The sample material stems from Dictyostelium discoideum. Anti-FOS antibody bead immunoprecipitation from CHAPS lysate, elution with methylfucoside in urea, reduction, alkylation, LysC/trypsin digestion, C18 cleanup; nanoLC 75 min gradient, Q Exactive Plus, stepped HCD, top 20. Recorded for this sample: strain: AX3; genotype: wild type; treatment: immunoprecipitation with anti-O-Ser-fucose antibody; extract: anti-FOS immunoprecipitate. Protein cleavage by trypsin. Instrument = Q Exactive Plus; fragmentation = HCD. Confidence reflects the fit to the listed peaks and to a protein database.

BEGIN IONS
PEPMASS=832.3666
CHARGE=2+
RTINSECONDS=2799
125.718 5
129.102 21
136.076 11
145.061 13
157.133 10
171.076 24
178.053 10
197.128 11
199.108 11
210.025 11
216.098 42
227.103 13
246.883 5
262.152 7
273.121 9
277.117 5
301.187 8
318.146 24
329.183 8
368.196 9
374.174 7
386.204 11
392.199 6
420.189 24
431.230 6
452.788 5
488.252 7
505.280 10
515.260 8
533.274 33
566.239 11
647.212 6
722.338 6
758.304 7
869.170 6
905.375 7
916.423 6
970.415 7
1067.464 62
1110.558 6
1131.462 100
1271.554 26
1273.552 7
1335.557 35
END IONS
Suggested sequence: SGAIGFPEFM(ox)SMMSR
Confidence in the match: very low, 35%
Lower-ranked matches: SGAIGFPEFMSMM(ox)SR, very low, 35%; SGAIGFPEFMSM(ox)MSR, very low, 30%
The site of the modification is ambiguous.
Ion assignments (best match):
b2	145.061
internal PE-CO	199.108
b3	216.098
internal PE	227.103
y2	262.152
internal EF	277.117
a4	301.187
b4	329.183
b5-H2O	368.196
internal FPE	374.174
b5	386.204
a6	505.280
b6-H2O	515.260
b6	533.274
y9++	566.239
y6	758.304
y7	905.375
y8-CH4SO	970.415
y9-CH4SO	1067.464
y9	1131.462
b12	1271.554
y11	1335.557